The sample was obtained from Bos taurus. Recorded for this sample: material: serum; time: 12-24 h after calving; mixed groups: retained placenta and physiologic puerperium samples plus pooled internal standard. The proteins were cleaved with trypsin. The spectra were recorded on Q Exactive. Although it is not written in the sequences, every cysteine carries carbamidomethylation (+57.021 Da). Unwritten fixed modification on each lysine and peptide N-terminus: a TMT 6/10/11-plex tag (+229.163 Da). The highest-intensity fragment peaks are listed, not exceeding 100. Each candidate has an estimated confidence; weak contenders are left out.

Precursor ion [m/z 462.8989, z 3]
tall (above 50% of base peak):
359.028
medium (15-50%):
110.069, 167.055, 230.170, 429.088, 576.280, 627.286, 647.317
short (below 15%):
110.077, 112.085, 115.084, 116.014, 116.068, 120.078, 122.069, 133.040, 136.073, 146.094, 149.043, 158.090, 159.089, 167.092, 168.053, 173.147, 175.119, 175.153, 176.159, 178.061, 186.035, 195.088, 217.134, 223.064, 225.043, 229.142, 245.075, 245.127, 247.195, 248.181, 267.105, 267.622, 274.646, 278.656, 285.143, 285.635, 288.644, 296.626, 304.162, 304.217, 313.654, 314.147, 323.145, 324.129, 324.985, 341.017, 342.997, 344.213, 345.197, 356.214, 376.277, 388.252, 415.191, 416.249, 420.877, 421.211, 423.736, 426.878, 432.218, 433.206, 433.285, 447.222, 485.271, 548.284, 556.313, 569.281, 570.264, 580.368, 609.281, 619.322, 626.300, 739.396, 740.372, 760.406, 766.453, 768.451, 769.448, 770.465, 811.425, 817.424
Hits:
- WCAIGHQ[Deamidated]ER (prob. 98%)
Mods: deamidation on Q7; Elemental formula: C57[13C]4H92N17[15N]O17S; Theoretical neutral mass: 1385.6713 Da; Bond coverage: 8 of 8; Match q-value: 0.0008; Protein's organism: Bos taurus; Order not fixed by the main ion series: none
Peaks accounted for: imm H (110.069), y1-NH3 (158.090), imm W (159.089), y1 (175.119), intact tag (230.170), y4++ (285.635), y2 (304.162), y5++ (314.147), internal GHQ[Deamidated] (324.129), a1 (388.252), y3-H2O (415.191), b1 (416.249), y3 (433.206), a2 (548.284), y4 (570.264), b2 (576.280), y5-H2O (609.281), a3 (619.322), y5 (627.286), b3 (647.317), y6 (740.372), b4 (760.406), b5 (817.424)